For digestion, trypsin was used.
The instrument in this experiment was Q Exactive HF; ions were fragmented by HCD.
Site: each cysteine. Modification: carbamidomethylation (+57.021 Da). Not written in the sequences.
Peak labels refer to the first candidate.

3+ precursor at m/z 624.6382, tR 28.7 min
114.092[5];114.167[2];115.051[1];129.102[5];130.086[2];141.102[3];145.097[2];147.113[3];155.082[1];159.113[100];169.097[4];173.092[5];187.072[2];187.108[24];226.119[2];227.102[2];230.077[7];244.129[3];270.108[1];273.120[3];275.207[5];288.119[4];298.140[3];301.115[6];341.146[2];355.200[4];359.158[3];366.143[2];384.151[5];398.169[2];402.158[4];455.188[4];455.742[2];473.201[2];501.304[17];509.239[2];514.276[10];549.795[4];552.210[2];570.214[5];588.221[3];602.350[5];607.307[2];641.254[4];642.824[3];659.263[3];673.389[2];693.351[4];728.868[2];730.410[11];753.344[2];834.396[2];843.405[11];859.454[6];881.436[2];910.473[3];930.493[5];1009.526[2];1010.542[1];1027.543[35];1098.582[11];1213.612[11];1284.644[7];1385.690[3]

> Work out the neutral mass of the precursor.
(m/z − 1.00728) × 3 = 1870.893 Da.

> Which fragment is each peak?
y1 = 147.113 | y2 = 275.207 | y4 = 501.304 | y5 = 602.350 | y6 = 673.389 | y7 = 730.410 | y8 = 859.454 | y9 = 930.493 | y10 = 1027.543 | y10++ = 514.276 | y11 = 1098.582 | y11++ = 549.795 | y12 = 1213.612 | y12++ = 607.307 | y13 = 1284.644 | y13++ = 642.824 | y14 = 1385.690 | y14++ = 693.351 | y15++ = 728.868 | y18++ = 843.405 | b2 = 187.108 | b3 = 244.129 | y1-H2O = 129.102 | y1-NH3 = 130.086 | y10-H2O = 1009.526 | y18-H2O++ = 834.396 | b2-H2O = 169.097 | b3-H2O = 226.119 | b5-H2O = 398.169 | a2 = 159.113 | GG internal = 115.051 | AT-CO internal = 145.097 | AT-H2O internal = 155.082 | AT internal = 173.092 | DA internal = 187.072 | PE internal = 227.102 | GGD internal = 230.077 | DAT-H2O internal = 270.108 | DAT internal = 288.119 | PAE internal = 298.140 | GGDA internal = 301.115 | PEK internal = 355.200 | DATA internal = 359.158

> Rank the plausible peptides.
SVGGDATADAPAEGATPEKK
Estimated confidence: very strong

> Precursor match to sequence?
The m/z calculates to 624.6376, so the error is +1.0 ppm.

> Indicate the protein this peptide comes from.
Peptidase A1 domain-containing protein (GEV33_011095, A0A8J6HC79), residues 135 to 154.

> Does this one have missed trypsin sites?
n = 1; after K19.

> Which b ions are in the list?
b2 and b3.